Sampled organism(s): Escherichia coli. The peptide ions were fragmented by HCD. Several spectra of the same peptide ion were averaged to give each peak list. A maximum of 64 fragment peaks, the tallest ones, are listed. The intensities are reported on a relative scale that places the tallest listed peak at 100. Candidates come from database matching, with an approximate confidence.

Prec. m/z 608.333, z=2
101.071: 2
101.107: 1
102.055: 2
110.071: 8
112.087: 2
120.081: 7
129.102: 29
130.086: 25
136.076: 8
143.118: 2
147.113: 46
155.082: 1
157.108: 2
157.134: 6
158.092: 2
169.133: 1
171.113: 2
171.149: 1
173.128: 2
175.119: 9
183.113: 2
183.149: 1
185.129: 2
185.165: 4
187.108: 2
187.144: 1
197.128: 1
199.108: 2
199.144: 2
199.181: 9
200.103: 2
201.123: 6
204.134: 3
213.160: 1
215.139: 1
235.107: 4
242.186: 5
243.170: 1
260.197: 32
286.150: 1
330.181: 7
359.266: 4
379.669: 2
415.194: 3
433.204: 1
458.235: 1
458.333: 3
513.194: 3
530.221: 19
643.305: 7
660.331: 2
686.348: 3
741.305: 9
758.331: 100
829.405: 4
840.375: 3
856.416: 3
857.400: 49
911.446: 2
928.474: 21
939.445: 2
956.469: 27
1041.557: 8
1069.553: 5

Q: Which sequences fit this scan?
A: REEDLDVVLK
Probability correct: 99%

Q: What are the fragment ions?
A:
101.11 imm(K)
102.06 imm(E)
112.09 imm(R-NH3)
129.10 y1-H2O
130.09 y1-NH3
147.11 y1
171.15 int(VV-CO)
185.17 int(VL-CO)
199.14 int(VV)
213.16 int(VL)
242.19 y2-H2O
243.17 y2-NH3
260.20 y2
286.15 b2
359.27 y3
379.67 b6 2+
415.19 b3
458.33 y4
513.19 b4-NH3
530.22 b4
643.31 b5
741.31 b6-NH3
758.33 b6
829.41 a7
840.38 b7-NH3
857.40 b7
928.47 a8
939.45 b8-NH3
956.47 b8
1041.56 a9
1069.55 b9